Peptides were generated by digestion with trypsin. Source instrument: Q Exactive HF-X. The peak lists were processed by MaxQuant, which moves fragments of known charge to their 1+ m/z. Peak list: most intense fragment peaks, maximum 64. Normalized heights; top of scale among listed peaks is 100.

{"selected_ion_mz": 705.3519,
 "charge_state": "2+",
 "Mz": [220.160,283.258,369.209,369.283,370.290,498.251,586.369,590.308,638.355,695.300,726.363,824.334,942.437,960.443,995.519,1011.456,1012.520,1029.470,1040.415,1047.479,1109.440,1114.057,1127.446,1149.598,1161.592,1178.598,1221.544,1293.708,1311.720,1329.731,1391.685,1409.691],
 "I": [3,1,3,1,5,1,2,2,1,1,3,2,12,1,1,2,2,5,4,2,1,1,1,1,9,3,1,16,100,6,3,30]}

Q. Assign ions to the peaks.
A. y2 +K[+4.0251]K[+4.0251] = 283.26 | y3 +S = 370.29 | y5 +TD = 586.37 | b5 = 695.30 | b6 +E = 824.33 | b8 +TD = 1040.42 | b9 +S = 1127.45 | y10-H3PO4 = 1149.60 | b3-H3PO4 = 369.21 | b4-H3PO4 = 498.25 | b6-H3PO4 = 726.36 | b8-H3PO4 = 942.44 | b9-H3PO4 = 1029.47 | b9-H2O = 1109.44 | b10-H3PO4 = 1161.59 | prec = 1409.69

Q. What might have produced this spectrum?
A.
1) R[+6.0201]HS[+79.9663]EVETDSK[+4.0251]K[+4.0251], 99%

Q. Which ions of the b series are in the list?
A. b5, b6, b8 and b9.

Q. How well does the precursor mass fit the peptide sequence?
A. Taking 705.3520 as the calculated m/z, the error equals -0.2 ppm.